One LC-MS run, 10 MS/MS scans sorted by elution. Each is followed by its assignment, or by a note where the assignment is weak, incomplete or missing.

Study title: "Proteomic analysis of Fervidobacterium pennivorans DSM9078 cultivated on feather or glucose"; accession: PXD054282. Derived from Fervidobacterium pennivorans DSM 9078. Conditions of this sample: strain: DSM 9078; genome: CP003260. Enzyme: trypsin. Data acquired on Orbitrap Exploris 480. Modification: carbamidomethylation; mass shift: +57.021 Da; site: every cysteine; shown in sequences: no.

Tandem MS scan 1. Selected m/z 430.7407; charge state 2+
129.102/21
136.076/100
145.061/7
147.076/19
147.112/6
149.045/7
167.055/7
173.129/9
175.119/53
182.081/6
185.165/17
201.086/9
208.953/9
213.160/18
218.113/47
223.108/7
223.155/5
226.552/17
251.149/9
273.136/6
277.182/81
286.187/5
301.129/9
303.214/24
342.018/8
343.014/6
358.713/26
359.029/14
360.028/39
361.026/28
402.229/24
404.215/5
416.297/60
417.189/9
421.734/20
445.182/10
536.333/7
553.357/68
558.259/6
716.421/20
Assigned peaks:
imm(Y) 136.076
y4++ 277.182
y4 553.357
y3 416.297
y1 175.119
y5++ 358.713
y2 303.214
y6++ 402.229
precursor-H2O++ 421.734
y5 716.421
b4 445.182
a4 417.189
HL internal 251.149
YH internal 301.129
b2 145.061
y4-NH3 536.333
YH-CO internal 273.136
HL-CO internal 223.155
y2-NH3 286.187
Likeliest peptide: GSYHLKR, probability 99%
Precursor mass error: +0.5 ppm
Observed mass: 859.467 Da

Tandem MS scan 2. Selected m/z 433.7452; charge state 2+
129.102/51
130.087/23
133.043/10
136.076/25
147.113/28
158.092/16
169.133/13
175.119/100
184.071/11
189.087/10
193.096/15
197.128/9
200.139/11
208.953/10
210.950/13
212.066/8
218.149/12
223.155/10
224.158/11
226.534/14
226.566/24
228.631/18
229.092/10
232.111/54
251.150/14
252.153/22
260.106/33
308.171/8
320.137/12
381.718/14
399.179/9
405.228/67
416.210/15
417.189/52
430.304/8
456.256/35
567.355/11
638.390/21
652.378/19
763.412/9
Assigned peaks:
y1-H2O 129.102
y1 147.113
y1-NH3 130.087
y6 638.390
y2 218.149
y2-H2O 200.139
y5 567.355
b2 229.092
b2-NH3 212.066
y4 430.304
Likeliest peptide: NNAHVLAK, probability 90%
Precursor mass error: -1.3 ppm
Observed mass: 865.476 Da

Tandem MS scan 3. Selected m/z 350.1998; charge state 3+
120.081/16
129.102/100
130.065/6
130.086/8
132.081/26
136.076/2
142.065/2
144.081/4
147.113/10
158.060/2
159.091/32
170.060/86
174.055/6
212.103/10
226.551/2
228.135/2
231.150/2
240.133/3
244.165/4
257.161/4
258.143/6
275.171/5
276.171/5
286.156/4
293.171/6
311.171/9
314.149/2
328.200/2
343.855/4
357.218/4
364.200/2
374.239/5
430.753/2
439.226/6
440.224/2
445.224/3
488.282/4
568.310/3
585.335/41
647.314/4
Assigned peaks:
y1-H2O 129.102
y5 585.335
imm(W) 159.091
imm(F) 120.081
y1 147.113
PNV internal 311.171
y1-NH3 130.086
y2-NH3 258.143
PNVQ internal 439.226
y5++ 293.171
y2 275.171
y3 374.239
precursor-NH3+++ 343.855
y4 488.282
y6++ 357.218
y2-H2O 257.161
y5-NH3 568.310
b3-NH3 445.224
y7++ 430.753
Likeliest peptide: WFKPNVQK selected as M+2, probability 99%
Observed mass: 1047.578 Da (M+2 peak)

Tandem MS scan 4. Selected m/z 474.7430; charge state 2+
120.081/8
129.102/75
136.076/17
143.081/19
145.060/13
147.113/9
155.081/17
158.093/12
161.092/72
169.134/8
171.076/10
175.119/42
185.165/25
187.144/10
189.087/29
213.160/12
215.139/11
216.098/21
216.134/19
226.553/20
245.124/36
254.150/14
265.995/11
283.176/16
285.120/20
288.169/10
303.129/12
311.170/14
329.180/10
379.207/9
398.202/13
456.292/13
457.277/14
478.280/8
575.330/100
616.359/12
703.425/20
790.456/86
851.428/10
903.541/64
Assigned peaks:
y1-H2O 129.102
b2 155.081
b3 254.150
y8 851.428
y1 147.113
imm(F) 120.081
Likeliest peptide: PGVFDQTGK, probability 60%; something else, probability 40%
Observed mass: 947.471 Da

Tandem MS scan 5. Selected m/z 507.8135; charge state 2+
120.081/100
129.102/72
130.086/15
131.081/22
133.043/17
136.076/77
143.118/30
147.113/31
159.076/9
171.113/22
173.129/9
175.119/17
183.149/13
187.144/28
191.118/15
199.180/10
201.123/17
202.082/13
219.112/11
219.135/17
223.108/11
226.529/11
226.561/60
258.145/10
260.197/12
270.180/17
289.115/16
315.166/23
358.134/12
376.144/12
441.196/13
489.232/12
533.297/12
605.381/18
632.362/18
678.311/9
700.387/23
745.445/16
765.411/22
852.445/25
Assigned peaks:
y1-H2O 129.102
y1 147.113
a2 143.118
b2 171.113
y6 632.362
b3 270.180
y7 745.445
y1-NH3 130.086
y5 533.297
y5-H2O++ 258.145
Likeliest peptide: GIVLVGTEVK, probability 99%
Precursor mass error: +0.3 ppm
Observed mass: 1013.612 Da

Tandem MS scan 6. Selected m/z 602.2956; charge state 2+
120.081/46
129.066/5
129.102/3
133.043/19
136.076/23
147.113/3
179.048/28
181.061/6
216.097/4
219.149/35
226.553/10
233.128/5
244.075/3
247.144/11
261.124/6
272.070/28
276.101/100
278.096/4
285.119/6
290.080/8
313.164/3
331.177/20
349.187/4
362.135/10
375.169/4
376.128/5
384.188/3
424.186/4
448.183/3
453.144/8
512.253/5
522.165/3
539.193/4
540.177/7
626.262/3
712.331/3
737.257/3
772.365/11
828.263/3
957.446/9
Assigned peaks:
imm(F) 120.081
a2 219.149
imm(Y) 136.076
y2-H2O 331.177
y5 772.365
b2 247.144
y7 957.446
y3 512.253
PYY internal 424.186
y2 349.187
NPY internal 375.169
y1 147.113
y1-H2O 129.102
PYYW[Oxidation] internal 626.262
Likeliest peptide: FVANPYYW[Oxidation]K, probability 75%; something else, probability 25%
Observed mass: 1202.577 Da

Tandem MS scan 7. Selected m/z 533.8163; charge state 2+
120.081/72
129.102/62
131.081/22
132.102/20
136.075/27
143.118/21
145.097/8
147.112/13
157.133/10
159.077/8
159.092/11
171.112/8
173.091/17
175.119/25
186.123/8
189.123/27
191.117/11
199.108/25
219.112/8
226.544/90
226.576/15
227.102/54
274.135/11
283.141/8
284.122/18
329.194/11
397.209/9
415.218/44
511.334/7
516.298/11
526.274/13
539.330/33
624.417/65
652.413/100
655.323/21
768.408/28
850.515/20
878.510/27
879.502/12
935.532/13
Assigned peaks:
b6 652.413
a6 624.417
y4 415.218
b5 539.330
b8 878.510
y2 189.123
y1 132.102
a8 850.515
PEG internal 284.122
b9 935.532
y4-H2O 397.209
y2-H2O 171.112
a5 511.334
Likeliest peptide: RIPTALPEGL, probability 80%; something else, probability 20%
Observed mass: 1065.618 Da

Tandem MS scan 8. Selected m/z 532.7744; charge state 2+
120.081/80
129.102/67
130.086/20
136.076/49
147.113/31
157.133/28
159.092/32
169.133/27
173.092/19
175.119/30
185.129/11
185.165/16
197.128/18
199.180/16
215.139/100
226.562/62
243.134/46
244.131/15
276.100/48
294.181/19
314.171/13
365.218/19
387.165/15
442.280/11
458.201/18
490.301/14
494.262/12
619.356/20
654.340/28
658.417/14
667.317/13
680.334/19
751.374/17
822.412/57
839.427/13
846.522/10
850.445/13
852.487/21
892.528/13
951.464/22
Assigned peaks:
a2 215.139
imm(F) 120.081
y1-H2O 129.102
y7 822.412
b2 243.134
imm(W) 159.092
y1 147.113
y8 951.464
y1-NH3 130.086
y2 294.181
y5 680.334
y3 365.218
EAAW internal 458.201
y6 751.374
AWE internal 387.165
b3 314.171
y4 494.262
Likeliest peptide: LEAAWEAFK, probability 99%
Precursor mass error: +0.4 ppm
Observed mass: 1063.534 Da

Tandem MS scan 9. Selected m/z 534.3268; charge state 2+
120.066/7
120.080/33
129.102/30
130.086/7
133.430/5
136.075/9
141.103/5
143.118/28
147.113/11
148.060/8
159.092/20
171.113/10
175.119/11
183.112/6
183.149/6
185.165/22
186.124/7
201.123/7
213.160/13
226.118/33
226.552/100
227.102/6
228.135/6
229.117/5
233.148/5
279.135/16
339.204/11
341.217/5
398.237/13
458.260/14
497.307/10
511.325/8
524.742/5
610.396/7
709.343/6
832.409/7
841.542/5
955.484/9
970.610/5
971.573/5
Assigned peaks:
a2 185.165
y4 458.260
b2 213.160
b6 511.325
y1 120.066
b7 610.396
y2 233.148
b4 341.217
Likeliest peptide: IVAGIGVPQLT, probability 90%
Precursor mass error: +0.4 ppm
Observed mass: 1066.639 Da

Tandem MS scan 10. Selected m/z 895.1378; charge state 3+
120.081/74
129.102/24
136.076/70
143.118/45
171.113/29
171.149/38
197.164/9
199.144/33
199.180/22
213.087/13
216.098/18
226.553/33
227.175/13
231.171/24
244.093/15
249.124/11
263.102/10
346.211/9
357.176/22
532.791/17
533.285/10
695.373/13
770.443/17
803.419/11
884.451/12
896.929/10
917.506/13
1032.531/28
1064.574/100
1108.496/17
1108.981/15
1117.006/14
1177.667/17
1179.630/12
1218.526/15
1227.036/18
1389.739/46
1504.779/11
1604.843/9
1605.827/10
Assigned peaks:
y9 1064.574
imm(F) 120.081
imm(Y) 136.076
y12 1389.739
a2 171.149
b2 199.144
LNE internal 357.176
TN internal 216.098
y9++ 532.791
y10 1177.667
NE internal 244.093
y12++ 695.373
PD internal 213.087
y15++ 884.451
FT internal 249.124
b3 346.211
y14 1604.843
Likeliest peptide: VVFTLNEIYTNPDIPSSYKDVIR, probability 90%
Precursor mass error: +0.4 ppm
Observed mass: 2682.392 Da